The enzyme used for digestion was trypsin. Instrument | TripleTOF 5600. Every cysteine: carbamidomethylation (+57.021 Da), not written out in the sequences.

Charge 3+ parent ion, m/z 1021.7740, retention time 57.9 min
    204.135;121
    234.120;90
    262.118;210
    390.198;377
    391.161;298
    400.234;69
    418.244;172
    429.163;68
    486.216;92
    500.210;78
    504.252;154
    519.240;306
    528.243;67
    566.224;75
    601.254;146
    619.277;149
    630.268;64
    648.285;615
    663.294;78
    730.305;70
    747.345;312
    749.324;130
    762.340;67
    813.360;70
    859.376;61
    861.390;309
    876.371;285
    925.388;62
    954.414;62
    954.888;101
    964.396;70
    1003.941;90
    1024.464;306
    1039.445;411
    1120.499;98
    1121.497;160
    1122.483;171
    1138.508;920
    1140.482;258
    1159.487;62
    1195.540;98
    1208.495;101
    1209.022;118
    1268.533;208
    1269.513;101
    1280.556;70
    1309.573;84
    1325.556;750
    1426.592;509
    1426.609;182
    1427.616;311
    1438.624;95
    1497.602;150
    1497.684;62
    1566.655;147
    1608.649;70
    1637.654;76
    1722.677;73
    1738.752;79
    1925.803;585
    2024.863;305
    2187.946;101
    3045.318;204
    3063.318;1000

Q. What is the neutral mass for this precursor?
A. 3062.300 Da = 3 × (m/z − 1.00728).

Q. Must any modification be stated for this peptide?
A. None.

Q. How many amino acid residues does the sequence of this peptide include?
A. Length: 27 residues.

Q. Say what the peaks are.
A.
- 204.135: y2
- 390.198: y4
- 519.240: y5
- 648.285: y6
- 861.390: y8
- 1024.464: y9
- 1268.533: y11
- 1325.556: y12
- 1426.592: y13
- 749.324: y14++
- 813.360: y15++
- 1925.803: y18
- 2024.863: y19
- 2187.946: y20
- 1280.556: y23++
- 262.118: b2
- 391.161: b3
- 504.252: b4
- 619.277: b5
- 747.345: b6
- 876.371: b7
- 1039.445: b8
- 1138.508: b9
- 1195.540: b10
- 1309.573: b11
- 1438.624: b12
- 1566.655: b13
- 1738.752: b15
- 630.268: y6-H2O
- 1608.649: y15-NH3
- 954.414: y18-H2O++
- 954.888: y18-NH3++
- 1003.941: y19-H2O++
- 601.254: b5-H2O
- 730.305: b6-NH3
- 1120.499: b9-H2O
- 1121.497: b9-NH3
- 234.120: a2
- 3063.318: precursor

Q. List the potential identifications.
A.
* NFELDQEYVGNEQATGEDYNVEEGEGK 0.99